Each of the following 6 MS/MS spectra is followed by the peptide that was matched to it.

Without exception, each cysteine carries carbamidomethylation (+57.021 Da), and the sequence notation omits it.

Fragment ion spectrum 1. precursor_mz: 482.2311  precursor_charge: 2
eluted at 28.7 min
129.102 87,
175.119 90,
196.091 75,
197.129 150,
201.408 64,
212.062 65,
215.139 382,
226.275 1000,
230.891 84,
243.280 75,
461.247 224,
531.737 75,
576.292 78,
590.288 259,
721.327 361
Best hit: EIMETNAR 99%
Fragment matches: {"175.119": "y(1)", "215.139": "a(2)", "461.247": "y(4)", "590.288": "y(5)", "721.327": "y(6)"}

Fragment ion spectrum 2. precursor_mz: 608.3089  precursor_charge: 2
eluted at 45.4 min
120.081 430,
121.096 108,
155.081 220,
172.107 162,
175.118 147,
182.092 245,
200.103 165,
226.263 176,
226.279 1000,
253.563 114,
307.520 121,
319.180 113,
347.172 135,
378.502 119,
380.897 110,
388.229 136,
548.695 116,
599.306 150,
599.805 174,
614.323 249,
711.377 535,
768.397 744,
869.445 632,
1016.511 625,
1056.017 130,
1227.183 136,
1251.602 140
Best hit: QAFTGPPENVR 99%
Fragment matches: {"120.081": "immonium F", "155.081": "int. GP", "172.107": "a(2)", "175.118": "y(1)", "182.092": "b(2)-H2O", "200.103": "b(2)", "347.172": "b(3)", "388.229": "y(3)", "599.306": "precursor-H2O++", "599.805": "precursor-H2O++ iso1", "614.323": "y(5)", "711.377": "y(6)", "768.397": "y(7)", "869.445": "y(8)", "1016.511": "y(9)"}

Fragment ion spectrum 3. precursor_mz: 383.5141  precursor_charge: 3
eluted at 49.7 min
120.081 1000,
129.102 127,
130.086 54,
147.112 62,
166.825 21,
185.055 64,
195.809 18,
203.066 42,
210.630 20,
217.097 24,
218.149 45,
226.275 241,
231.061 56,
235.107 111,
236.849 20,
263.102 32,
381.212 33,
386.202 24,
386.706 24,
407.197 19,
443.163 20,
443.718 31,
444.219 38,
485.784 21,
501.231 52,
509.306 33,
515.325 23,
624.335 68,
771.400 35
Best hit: FDDFDKYAK 99%
Fragment matches: {"120.081": "immonium F", "129.102": "y(1)-H2O", "130.086": "y(1)-NH3", "147.112": "y(1)", "203.066": "int. DD-CO", "218.149": "y(2)", "231.061": "int. DD", "235.107": "a(2)", "263.102": "b(2)", "381.212": "y(3)", "386.202": "y(6)++", "443.718": "y(7)++", "501.231": "y(8)++", "509.306": "y(4)", "624.335": "y(5)", "771.400": "y(6)"}

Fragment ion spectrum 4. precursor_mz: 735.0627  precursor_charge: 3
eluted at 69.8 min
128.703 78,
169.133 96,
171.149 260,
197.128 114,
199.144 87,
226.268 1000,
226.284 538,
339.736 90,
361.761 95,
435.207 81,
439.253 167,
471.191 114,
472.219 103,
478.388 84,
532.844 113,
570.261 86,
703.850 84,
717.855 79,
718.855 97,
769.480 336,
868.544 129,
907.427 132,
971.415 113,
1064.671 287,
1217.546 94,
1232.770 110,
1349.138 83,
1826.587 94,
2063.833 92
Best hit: VVGM(+15.99)HFM(+15.99)HPAPVVPLVELAK 90%
Fragment matches: {"171.149": "a(2)", "199.144": "b(2)", "439.253": "int. PLVE", "532.844": "y(10)++", "570.261": "b(10)++", "717.855": "b(13)++", "769.480": "y(7)", "868.544": "y(8)", "907.427": "b(8)-CH4SO", "971.415": "b(8)", "1064.671": "y(10)", "1232.770": "y(12)"}

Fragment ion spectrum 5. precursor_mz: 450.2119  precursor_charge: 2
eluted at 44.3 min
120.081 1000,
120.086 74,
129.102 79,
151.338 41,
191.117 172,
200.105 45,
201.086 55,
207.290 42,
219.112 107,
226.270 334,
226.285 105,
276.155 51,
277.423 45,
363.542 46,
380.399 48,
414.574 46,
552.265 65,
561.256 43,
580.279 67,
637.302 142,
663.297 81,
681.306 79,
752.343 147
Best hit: FAEFEEK 99%
Fragment matches: {"120.081": "immonium F", "129.102": "y(1)-H2O", "191.117": "a(2)", "201.086": "int. AE", "219.112": "b(2)", "276.155": "y(2)", "552.265": "y(4)", "663.297": "y(5)-H2O", "681.306": "y(5)", "752.343": "y(6)"}

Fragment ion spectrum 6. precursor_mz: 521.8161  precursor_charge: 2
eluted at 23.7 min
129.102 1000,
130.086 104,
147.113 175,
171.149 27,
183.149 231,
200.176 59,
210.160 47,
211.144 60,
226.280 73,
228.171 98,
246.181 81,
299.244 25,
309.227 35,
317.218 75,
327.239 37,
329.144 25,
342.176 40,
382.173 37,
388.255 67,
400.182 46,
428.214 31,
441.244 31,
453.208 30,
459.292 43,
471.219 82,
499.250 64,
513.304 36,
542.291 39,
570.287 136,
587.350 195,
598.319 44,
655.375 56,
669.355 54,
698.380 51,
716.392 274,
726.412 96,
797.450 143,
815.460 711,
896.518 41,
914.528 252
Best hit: KVVEGAAAAVK 99%
Fragment matches: {"129.102": "y(1)-H2O", "130.086": "y(1)-NH3", "147.113": "y(1)", "200.176": "a(2)", "210.160": "b(2)-H2O", "211.144": "b(2)-NH3", "228.171": "b(2)", "246.181": "y(2)", "299.244": "a(3)", "309.227": "b(3)-H2O", "317.218": "y(3)", "327.239": "b(3)", "329.144": "int. EGAA", "388.255": "y(4)", "459.292": "y(5)", "513.304": "b(5)", "587.350": "y(7)", "655.375": "b(7)", "698.380": "y(8)-H2O", "716.392": "y(8)", "726.412": "b(8)", "797.450": "b(9)", "815.460": "y(9)", "896.518": "b(10)", "914.528": "y(10)"}

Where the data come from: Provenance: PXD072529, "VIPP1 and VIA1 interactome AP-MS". Organisms in this study: Synechocystis sp. PCC 6803 and Chlamydomonas reinhardtii. Sample details: extract: co-immunoprecipitation eluate, in-gel trypsin digest. For digestion, trypsin was used. The data were collected using HCD fragmentation.